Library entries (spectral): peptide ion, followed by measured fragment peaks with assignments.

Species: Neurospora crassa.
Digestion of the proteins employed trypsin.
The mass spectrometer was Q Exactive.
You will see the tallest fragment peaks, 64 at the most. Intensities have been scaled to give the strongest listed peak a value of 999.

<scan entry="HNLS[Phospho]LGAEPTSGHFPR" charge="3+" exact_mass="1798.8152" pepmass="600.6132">
<mz>101.07 102.06 110.07 112.09 120.08 129.10 130.09 136.06 147.11 152.06 155.08 155.12 157.11 158.09 171.11 175.12 181.10 183.11 183.15 197.10 200.14 207.09 208.07 214.13 216.10 226.12 228.13 244.17 252.11 272.17 301.19 302.71 329.18 351.21 368.24 388.20 423.71 434.22 449.73 455.26 474.24 502.28 515.31 528.32 543.31 555.31 556.32 569.30 570.32 572.33 582.32 583.30 604.33 613.32 634.36 641.41 675.36 700.36 801.40 804.40 846.42 898.46 947.47 1060.55</mz>
<intensity>77 167 582 97 354 999 82 96 148 110 96 75 95 97 123 298 70 99 203 453 123 67 97 104 82 67 137 111 160 300 177 67 86 81 75 95 78 86 67 435 66 213 100 82 160 136 114 136 104 923 129 195 103 67 66 106 65 150 95 73 143 198 162 95</intensity>
<annotation>"" "imm(E)" "imm(H)" "imm(R-NH3)" "imm(F)" "" "" "" "" "" "" "" "y1-H2O+" "y1-NH3+" "" "y1+" "" "" "" "" "" "" "" "" "" "" "" "" "b2+" "y2+" "" "" "" "" "" "" "" "b4-H3PO4+" "y8++" "" "" "" "" "" "" "" "" "" "" "" "" "" "b6-H3PO4+" "y5+" "" "" "b7-H3PO4+" "y6+" "y7+" "b8-H3PO4+" "" "y8+" "" ""</annotation>
</scan>
Certainty: near certain, 99%

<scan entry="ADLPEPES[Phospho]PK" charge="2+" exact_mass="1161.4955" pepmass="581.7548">
<mz>110.07 112.05 115.09 127.09 129.10 135.81 136.06 141.07 141.10 142.38 147.11 152.06 153.10 155.08 158.09 159.08 167.08 169.10 175.12 181.10 183.15 185.09 185.13 187.07 195.08 199.11 209.09 211.14 226.12 226.15 227.10 244.17 254.15 255.15 295.18 296.12 300.16 313.19 327.17 369.22 374.19 383.19 394.10 394.18 411.16 432.18 442.23 521.27 522.22 539.28 563.27 637.26 650.32 668.33 692.99 765.38 784.40 837.42 863.36</mz>
<intensity>42 111 60 34 215 24 90 108 34 26 29 179 33 35 31 112 99 42 116 86 42 55 42 189 29 506 35 46 51 90 483 277 52 63 111 154 27 328 26 28 36 197 42 24 53 132 60 101 65 999 384 623 123 100 30 465 29 33 157</intensity>
<annotation>"" "" "" "" "y1-H2O+" "" "" "" "" "" "y1+" "" "" "" "" "a2+" "" "" "" "" "internal LP-CO" "" "" "b2+" "" "internal PE-CO" "internal PE-H2O" "internal LP" "" "y2-H2O+" "internal PE" "y2+" "" "" "" "" "b3+" "y3-H3PO4+" "" "" "" "y7-H3PO4++" "internal PES[Phospho]" "" "y3+" "y7++" "y4-H3PO4+" "" "" "y5-H3PO4+" "" "y5+" "" "y6-H3PO4+" "" "y7-H3PO4+" "" "" "y7+"</annotation>
</scan>
Certainty: near certain, 99%